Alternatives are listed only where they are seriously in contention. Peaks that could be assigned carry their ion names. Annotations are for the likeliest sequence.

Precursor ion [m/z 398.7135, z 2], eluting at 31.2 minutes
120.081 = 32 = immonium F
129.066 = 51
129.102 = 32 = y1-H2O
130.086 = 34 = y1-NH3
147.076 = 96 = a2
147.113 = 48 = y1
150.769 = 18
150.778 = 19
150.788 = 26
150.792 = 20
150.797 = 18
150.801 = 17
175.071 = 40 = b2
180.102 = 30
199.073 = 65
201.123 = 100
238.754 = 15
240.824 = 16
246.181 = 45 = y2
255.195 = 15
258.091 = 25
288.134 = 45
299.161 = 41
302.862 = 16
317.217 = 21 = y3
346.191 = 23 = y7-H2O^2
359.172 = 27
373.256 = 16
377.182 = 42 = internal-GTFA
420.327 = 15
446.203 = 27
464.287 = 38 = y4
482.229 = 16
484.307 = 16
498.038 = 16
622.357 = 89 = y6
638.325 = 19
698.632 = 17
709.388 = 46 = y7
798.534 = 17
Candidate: SSGTFAVK [very high, 99%]
Mass error: -0.3 ppm
Share of listed intensity explained: 45%
Cleavages seen: 6 of 7
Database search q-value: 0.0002
Protein match: pyridoxal 5'-phosphate synthase (glutamine hydrolyzing) (CHLRE_15g643550v5, A0A2K3CWZ6)
Residues: 6-13
Taxon: Chlamydomonas reinhardtii
Order not fixed by the main ion series: G3-T4

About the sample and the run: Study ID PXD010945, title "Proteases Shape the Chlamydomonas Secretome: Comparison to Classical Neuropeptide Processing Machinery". In terms of species, the sample is from Chlamydomonas reinhardtii. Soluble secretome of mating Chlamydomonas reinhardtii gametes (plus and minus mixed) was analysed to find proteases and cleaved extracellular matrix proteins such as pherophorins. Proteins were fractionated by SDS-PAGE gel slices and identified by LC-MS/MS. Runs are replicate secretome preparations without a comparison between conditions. Experimental condition: material: soluble secretome of mating gametes; extract: SDS-PAGE gel slice, tryptic digest. The proteins had been digested by trypsin. The experiment used Orbitrap Fusion as its mass spectrometer.